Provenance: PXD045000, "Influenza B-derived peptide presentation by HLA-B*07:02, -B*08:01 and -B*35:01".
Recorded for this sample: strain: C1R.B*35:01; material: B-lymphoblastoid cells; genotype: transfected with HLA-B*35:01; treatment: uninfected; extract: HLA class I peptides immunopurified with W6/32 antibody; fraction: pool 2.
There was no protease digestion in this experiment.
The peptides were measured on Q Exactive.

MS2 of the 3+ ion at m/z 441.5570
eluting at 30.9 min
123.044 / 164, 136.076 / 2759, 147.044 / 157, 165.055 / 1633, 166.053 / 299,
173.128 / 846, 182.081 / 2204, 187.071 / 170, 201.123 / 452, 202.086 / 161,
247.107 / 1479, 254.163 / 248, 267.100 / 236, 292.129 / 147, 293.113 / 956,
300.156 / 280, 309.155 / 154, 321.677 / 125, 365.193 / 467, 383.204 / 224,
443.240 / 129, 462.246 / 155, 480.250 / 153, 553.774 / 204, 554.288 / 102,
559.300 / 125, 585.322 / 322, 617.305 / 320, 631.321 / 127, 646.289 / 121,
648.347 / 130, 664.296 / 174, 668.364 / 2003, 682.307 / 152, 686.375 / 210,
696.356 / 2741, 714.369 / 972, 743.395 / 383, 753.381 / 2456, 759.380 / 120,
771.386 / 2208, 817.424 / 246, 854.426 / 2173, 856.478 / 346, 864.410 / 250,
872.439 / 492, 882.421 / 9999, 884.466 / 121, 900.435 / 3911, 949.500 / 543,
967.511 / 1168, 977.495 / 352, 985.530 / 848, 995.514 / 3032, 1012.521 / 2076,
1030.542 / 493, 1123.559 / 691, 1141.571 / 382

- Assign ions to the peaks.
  [(882.421, "b8-H2O"), (900.435, "b8"), (995.514, "b9-H2O"), (136.076, "imm Y"), (696.356, "b6-H2O"), (753.381, "b7-H2O"), (771.386, "b7"), (182.081, "y1"), (714.369, "b6"), (293.113, "y2-NH3"), (1123.559, "b10-H2O"), (872.439, "a8"), (365.193, "b3-H2O"), (743.395, "a7"), (1141.571, "b10"), (585.322, "PRPPH internal"), (300.156, "GEL internal"), (254.163, "PR internal"), (383.204, "b3"), (686.375, "a6"), (187.071, "GE internal"), (462.246, "b4-H2O"), (480.250, "b4"), (292.129, "y2-H2O"), (631.321, "PPHGEL internal"), (559.300, "b5-H2O")]

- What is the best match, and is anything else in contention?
  - EPRPPHGELQY (very high)

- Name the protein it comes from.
  Thymidylate synthase (TYMS, P04818), residues 23 to 33.